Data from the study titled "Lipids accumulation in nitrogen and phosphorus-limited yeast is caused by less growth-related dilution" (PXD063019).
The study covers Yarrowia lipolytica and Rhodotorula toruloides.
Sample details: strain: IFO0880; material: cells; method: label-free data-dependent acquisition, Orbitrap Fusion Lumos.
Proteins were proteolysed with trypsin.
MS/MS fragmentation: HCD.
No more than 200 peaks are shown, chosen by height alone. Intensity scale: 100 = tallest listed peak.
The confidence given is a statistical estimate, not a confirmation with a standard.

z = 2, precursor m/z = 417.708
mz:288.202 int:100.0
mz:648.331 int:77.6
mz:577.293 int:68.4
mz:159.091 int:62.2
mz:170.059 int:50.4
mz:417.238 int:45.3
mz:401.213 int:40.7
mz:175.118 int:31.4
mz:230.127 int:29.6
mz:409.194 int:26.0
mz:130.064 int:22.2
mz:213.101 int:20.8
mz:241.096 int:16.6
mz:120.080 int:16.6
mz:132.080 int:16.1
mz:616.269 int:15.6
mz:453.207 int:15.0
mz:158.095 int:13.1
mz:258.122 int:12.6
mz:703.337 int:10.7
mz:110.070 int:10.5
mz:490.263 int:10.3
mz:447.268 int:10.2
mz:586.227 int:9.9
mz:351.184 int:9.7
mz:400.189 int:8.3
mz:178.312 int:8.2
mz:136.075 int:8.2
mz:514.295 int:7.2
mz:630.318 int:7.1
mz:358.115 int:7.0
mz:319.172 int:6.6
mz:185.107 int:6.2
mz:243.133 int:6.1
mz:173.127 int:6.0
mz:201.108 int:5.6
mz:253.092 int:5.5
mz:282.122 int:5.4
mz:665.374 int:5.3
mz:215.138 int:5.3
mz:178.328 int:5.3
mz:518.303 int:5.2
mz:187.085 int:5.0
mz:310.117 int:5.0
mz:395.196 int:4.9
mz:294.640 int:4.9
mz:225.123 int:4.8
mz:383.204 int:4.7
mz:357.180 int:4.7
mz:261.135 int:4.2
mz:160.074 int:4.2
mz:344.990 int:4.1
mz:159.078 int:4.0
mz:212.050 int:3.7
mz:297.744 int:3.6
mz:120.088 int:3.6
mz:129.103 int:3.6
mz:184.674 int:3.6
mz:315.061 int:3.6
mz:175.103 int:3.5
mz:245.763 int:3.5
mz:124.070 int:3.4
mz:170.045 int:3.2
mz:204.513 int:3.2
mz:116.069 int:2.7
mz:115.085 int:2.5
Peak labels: 158.095 is y1-17, 159.078 is int AS, 159.091 is imm(W), 175.118 is y1, 230.127 is a2, 258.122 is b2, 288.202 is y2, 409.194 is parent-17^2, 490.263 is y4, 577.293 is y5, 630.318 is y6-18, 648.331 is y6
Proposed sequence: WASSDLR, probability 0.95
Modified residues: none
Matched intensity: 47%
Backbone bonds with an ion: 5 of 6
Order not fixed by the main ion series: S4-D5